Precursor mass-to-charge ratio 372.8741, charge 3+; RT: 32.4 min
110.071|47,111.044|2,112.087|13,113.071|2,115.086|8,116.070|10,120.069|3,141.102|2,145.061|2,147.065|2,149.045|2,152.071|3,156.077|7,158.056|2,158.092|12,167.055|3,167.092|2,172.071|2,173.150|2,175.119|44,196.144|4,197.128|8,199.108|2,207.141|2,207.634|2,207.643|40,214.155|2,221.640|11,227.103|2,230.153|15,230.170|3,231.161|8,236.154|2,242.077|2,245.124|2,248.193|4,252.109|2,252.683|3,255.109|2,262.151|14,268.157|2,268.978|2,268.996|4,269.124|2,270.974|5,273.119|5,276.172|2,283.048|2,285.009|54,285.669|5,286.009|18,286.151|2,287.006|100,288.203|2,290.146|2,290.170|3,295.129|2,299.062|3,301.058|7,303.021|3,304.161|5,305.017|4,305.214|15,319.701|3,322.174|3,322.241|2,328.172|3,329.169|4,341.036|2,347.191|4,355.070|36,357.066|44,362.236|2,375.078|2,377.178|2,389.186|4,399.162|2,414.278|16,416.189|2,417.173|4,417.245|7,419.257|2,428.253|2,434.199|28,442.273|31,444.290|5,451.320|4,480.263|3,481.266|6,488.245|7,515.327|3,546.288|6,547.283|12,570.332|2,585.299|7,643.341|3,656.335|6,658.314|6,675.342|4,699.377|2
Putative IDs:
1. (tmtpro)-HQIGSDR | almost certain, 99%
PTMs: a TMTpro tag on the N-terminus
Theoretical neutral mass: 1115.6008 Da
Explained intensity: 32%
Backbone bonds with an ion: 6 of 6
Residues whose order the peaks leave open: none
Fragment matches:
| m/z | ion |
|---|---|
| 110.07 | imm. H |
| 112.09 | imm. R-NH3 |
| 158.09 | y_1-NH3 |
| 175.12 | y_1 |
| 221.64 | b_1++ |
| 273.12 | y_2-NH3 |
| 285.67 | b_2++ |
| 290.15 | y_2 |
| 305.21 | whole tag |
| 329.17 | y_6-H2O++ |
| 377.18 | y_3 |
| 414.28 | a_1 |
| 416.19 | y_4-H2O |
| 417.17 | y_4-NH3 |
| 434.20 | y_4 |
| 442.27 | b_1 |
| 547.28 | y_5 |
| 570.33 | b_2 |
| 658.31 | y_6-NH3 |
| 675.34 | y_6 |

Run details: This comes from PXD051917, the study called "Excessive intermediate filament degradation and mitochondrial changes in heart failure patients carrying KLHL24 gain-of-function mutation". In terms of species, the sample is from Homo sapiens. Peptides were produced with trypsin as the protease. Fragment spectra were generated by HCD and measured on Orbitrap Exploris 480.